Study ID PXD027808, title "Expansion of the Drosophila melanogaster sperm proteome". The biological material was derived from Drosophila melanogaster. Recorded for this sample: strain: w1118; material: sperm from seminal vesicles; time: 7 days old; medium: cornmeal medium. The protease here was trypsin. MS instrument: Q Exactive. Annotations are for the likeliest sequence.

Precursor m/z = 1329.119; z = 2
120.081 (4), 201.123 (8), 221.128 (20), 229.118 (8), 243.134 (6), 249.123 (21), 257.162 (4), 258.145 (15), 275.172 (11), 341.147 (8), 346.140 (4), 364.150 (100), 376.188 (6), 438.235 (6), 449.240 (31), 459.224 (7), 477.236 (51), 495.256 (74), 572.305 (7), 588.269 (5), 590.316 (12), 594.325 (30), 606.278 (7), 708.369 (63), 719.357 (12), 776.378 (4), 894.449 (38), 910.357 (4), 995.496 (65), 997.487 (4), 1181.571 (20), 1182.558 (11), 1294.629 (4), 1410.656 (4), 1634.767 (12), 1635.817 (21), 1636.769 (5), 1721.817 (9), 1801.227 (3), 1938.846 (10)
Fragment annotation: 275.17 y2 +QK | 438.24 y3 +Y | 495.26 y4 +G | 594.33 y5 +V | 708.37 y6 +N | 894.45 y7 +W | 995.50 y8 +T | 1181.57 y9 +W | 1721.82 y14 | 249.12 b2 +TF | 364.15 b3 +D | 477.24 b4 +I | 590.32 b5 +I | 719.36 b6 +E | 776.38 b7 +G | 257.16 y2-H2O | 258.15 y2-NH3 | 346.14 b3-H2O | 459.22 b4-H2O | 572.31 b5-H2O | 221.13 a2 | 449.24 a4 | 201.12 DI-CO internal | 229.12 DI internal | 243.13 IE internal | 341.15 PQD internal | 376.19 FDI internal | 120.08 imm. F
Call: TFDIIEGC[Carbamidomethyl]SPQDLWTWNVGYQK 99%
Chemical formula: C121H173N29O37S
Calculated mass: 2656.2268 Da
Bond coverage: 15 of 21
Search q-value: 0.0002
Protein match: MIP05510p (CG12973, Q9VP43)
Location: 229-250
Taxon: Drosophila melanogaster
Measured neutral mass: 2656.223 Da